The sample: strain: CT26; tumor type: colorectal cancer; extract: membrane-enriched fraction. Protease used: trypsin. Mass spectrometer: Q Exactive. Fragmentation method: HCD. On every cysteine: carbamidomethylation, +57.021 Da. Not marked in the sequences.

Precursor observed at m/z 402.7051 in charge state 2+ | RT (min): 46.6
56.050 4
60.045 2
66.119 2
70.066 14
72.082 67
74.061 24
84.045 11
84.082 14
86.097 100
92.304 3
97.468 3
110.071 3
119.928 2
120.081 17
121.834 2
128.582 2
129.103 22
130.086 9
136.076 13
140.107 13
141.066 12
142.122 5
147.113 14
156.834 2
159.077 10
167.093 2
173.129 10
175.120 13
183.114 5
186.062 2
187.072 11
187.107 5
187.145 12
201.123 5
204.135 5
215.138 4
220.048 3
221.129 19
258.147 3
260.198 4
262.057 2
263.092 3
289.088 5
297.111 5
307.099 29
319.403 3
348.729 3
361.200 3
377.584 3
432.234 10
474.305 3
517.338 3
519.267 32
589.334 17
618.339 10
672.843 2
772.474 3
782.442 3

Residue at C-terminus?
Arginine (R).

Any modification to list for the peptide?
Negative.

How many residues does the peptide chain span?
Peptide length = 7 residues.

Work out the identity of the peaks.
ion	m/z
y1 +R	175.120
y2 +W	361.200
y3 +A	432.234
y4 +S	519.267
y5 +V	618.339
b2 +AD	187.072
a2	159.077
a3	258.147
Imm-S	60.045
Imm-V	72.082

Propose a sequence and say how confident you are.
ADVSAWR (secure, 99%)